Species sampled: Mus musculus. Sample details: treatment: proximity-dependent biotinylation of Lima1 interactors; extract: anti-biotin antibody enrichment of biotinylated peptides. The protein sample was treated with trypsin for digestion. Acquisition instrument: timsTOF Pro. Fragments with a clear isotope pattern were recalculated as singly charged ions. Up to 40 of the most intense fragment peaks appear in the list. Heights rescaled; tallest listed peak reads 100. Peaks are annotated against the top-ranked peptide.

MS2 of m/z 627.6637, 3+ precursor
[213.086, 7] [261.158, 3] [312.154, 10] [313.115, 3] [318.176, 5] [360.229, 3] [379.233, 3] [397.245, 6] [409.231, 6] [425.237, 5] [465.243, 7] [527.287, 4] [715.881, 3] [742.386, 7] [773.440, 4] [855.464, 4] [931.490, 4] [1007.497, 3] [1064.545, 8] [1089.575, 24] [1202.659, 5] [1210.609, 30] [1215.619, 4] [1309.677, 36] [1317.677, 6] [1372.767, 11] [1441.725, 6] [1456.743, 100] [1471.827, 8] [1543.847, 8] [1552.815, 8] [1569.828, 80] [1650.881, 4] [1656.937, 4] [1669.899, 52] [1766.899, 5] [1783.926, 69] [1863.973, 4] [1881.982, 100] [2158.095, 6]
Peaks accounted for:
m/z 261.158: y3 +GGK
m/z 318.176: y4 +G
m/z 465.243: y5 +F
m/z 1210.609: y11
m/z 1309.677: y12 +V
m/z 1456.743: y13 +F
m/z 1569.828: y14 +I
m/z 1783.926: y16 +DV
m/z 213.086: b2 +PD
m/z 312.154: b3 +V
m/z 425.237: b4 +I
m/z 1650.881: y15-H2O
m/z 1766.899: y16-NH3
m/z 397.245: a4
m/z 360.229: internal VIF
Peptide call: PDVIFVFGFRTHFGGGK, probability 99%
Mods: none
Formula: C91H129N23O21
Mass error: -2.2 ppm
Matched intensity: 55%
Bond coverage: 9 of 16
From protein: Small ribosomal subunit protein eS24 (Rps24, P62849)
Residues: 52-68
Organism: Mus musculus
Measured neutral mass: 1879.969 Da
Peptide ends: one end was not made by the enzyme